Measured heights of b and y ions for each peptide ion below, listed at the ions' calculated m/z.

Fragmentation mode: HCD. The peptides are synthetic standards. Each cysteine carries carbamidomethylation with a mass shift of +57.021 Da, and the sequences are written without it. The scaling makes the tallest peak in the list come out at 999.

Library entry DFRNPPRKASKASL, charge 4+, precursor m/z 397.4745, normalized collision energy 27
> 132.10	222 "y1"
> 219.13	74 "y2"
> 267.13	74 "b4²⁺"
> 352.22	592 "y10³⁺"
> 352.72	37 "y7²⁺"
> 361.53	74 "b9³⁺"
> 390.23	37 "y11³⁺"
> 419.20	111 "b3"
> 433.24	111 "b11³⁺"
> 442.27	296 "y12³⁺"
> 456.92	296 "b12³⁺"
> 479.30	629 "y9²⁺"
> 485.93	999 "b13³⁺"
> 491.29	185 "y13³⁺"
> 505.30	111 "y5"
> 506.28	148 "b8²⁺"
> 527.82	296 "y10²⁺"
> 533.25	444 "b4"
> 576.34	37 "y6"
> 649.36	74 "b11²⁺"

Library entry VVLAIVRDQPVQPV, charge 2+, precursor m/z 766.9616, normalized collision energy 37
> 118.09	60 "y1"
> 199.14	270 "b2"
> 215.14	999 "y2"
> 312.23	130 "b3"
> 343.20	10 "y3"
> 383.27	120 "b4"
> 496.35	50 "b5"
> 539.32	20 "y5"
> 595.42	10 "b6"
> 667.38	10 "y6"
> 751.52	20 "b7"
> 866.55	90 "b8"
> 938.51	20 "y8"
> 994.60	140 "b9"
> 1037.57	40 "y9"
> 1091.66	10 "b10"
> 1150.66	30 "y10"
> 1190.73	90 "b11"
> 1221.69	40 "y11"
> 1318.78	190 "b12"
> 1334.78	40 "y12"

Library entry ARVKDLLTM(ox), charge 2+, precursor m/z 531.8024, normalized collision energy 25
> 166.05	589 "y1"
> 228.15	30 "b2"
> 267.10	999 "y2"
> 327.21	10 "b3"
> 342.21	20 "b6²⁺"
> 380.18	100 "y3"
> 398.76	80 "b7²⁺"
> 449.28	290 "b8²⁺"
> 455.31	90 "b4"
> 493.27	120 "y4"
> 570.34	300 "b5"
> 608.30	20 "y5"
> 683.42	200 "b6"
> 736.39	10 "y6"
> 796.50	829 "b7"
> 835.46	30 "y7"
> 897.55	300 "b8"

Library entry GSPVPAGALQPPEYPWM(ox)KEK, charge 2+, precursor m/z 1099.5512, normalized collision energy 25
> 341.18	154 "b4"
> 750.41	77 "b9"
> 834.42	77 "y6"
> 878.47	538 "b10"
> 929.46	999 "y16²⁺"
> 1027.52	230 "y18²⁺"
> 1320.63	845 "y10"
> 1857.92	154 "y16"

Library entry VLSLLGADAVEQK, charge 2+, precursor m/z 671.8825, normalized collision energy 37
> 147.11	131 "y1"
> 213.16	999 "b2"
> 275.17	363 "y2"
> 300.19	666 "b3"
> 404.21	444 "y3"
> 413.28	121 "b4"
> 465.75	10 "y9²⁺"
> 503.28	262 "y4"
> 526.36	10 "b5"
> 574.32	353 "y5"
> 689.35	202 "y6"
> 760.38	141 "y7"
> 817.41	858 "y8"
> 930.49	383 "y9"
> 1043.57	71 "y10"
> 1130.61	212 "y11"

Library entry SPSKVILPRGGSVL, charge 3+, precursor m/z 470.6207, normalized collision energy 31
> 132.10	989 "y1"
> 185.09	150 "b2"
> 231.17	30 "y2"
> 272.12	60 "b3"
> 306.69	20 "b6²⁺"
> 363.23	10 "b7²⁺"
> 400.22	180 "b4"
> 489.81	30 "b9²⁺"
> 499.29	270 "b5"
> 546.83	70 "b11²⁺"
> 590.35	999 "b12²⁺"
> 612.37	190 "b6"
> 613.39	60 "y12²⁺"
> 639.88	589 "b13²⁺"
> 685.40	260 "y7"
> 725.46	70 "b7"
> 798.48	20 "y8"
> 1179.68	60 "b12"

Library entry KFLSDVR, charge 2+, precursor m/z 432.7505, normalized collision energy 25
> 175.12	40 "y1"
> 274.19	999 "y2"
> 276.17	80 "b2"
> 389.21	10 "y3"
> 389.25	30 "b3"
> 476.25	160 "y4"
> 589.33	609 "y5"
> 591.31	410 "b5"
> 690.38	10 "b6"
> 736.40	819 "y6"

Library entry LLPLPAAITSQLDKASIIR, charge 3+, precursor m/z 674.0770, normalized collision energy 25
> 227.18	150 "b2"
> 324.23	30 "b3"
> 437.31	10 "b4"
> 616.35	10 "y11²⁺"
> 672.90	20 "y12²⁺"
> 708.41	40 "y13²⁺"
> 743.93	20 "y14²⁺"
> 792.46	999 "y15²⁺"
> 849.00	40 "y16²⁺"
> 897.53	769 "y17²⁺"
> 1231.70	10 "y11"

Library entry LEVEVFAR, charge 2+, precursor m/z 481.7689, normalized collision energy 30
> 175.12	70 "y1"
> 243.13	529 "b2"
> 246.16	40 "y2"
> 342.20	40 "b3"
> 360.71	20 "y6²⁺"
> 393.22	150 "y3"
> 471.24	30 "b4"
> 492.29	300 "y4"
> 621.34	460 "y5"
> 720.40	999 "y6"
> 849.45	230 "y7"

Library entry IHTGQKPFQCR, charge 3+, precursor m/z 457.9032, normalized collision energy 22
> 251.15	310 "b2"
> 352.20	40 "b3"
> 354.17	120 "y5²⁺"
> 418.22	20 "y6²⁺"
> 463.21	20 "y3"
> 510.76	120 "y8²⁺"
> 537.28	30 "b5"
> 561.28	999 "y9²⁺"
> 610.28	30 "y4"
> 629.81	50 "y10²⁺"
> 665.37	30 "b6"
> 707.33	140 "y5"

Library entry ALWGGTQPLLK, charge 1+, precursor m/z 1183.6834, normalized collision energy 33
> 260.20	170 "y2"
> 371.21	40 "b3"
> 373.28	40 "y3"
> 428.23	80 "b4"
> 470.33	999 "y4"
> 485.25	50 "b5"
> 586.30	80 "b6"
> 598.39	80 "y5"
> 699.44	50 "y6"
> 714.36	130 "b7"
> 756.46	70 "y7"
> 811.41	50 "b8"
> 813.48	200 "y8"
> 924.49	120 "b9"
> 999.56	150 "y9"
> 1037.58	40 "b10"

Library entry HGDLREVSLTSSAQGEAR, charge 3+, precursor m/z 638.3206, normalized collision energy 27
> 246.16	333 "y2"
> 432.22	166 "y4"
> 447.73	166 "b8²⁺"
> 504.27	333 "b9²⁺"
> 554.79	500 "b10²⁺"
> 560.28	333 "y5"
> 598.31	166 "b11²⁺"
> 631.32	333 "y6"
> 641.82	333 "b12²⁺"
> 718.35	333 "y7"
> 802.42	666 "y15²⁺"
> 805.38	500 "y8"
> 834.40	333 "b16²⁺"
> 859.94	166 "y16²⁺"
> 888.45	999 "y17²⁺"
> 906.43	333 "y9"